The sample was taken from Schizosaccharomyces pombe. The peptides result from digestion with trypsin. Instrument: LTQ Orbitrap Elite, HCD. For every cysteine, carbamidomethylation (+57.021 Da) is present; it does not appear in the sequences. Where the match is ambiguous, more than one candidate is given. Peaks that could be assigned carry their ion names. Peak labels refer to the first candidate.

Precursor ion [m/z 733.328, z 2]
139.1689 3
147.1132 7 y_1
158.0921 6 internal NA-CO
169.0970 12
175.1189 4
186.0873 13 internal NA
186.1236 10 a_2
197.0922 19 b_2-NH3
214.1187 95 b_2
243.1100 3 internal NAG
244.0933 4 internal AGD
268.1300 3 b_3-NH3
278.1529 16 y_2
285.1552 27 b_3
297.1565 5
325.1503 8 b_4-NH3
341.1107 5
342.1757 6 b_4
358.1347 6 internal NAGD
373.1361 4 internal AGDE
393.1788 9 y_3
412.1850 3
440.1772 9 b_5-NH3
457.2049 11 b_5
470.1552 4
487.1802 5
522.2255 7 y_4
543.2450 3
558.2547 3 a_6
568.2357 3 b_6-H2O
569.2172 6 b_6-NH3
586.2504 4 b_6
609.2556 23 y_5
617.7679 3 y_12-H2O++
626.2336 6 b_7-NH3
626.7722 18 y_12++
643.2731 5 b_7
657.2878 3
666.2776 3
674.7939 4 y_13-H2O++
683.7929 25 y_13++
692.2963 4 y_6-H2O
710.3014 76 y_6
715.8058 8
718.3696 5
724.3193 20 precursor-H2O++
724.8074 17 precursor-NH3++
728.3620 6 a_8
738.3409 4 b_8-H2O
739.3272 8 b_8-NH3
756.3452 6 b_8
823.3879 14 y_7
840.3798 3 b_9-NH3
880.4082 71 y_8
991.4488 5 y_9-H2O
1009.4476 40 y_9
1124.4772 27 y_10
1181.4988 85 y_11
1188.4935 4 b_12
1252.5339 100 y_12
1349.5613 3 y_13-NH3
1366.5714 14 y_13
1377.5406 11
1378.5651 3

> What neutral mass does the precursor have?
(m/z − 1.00728) × 2 = 1464.641 Da.

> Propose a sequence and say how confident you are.
#1 VNAGDEGITSEDMK	high

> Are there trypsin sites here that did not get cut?
No, none.

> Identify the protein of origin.
Iron-sulfur cluster biogenesis chaperone, mitochondrial (ssc1, P22774), residues 622 to 635.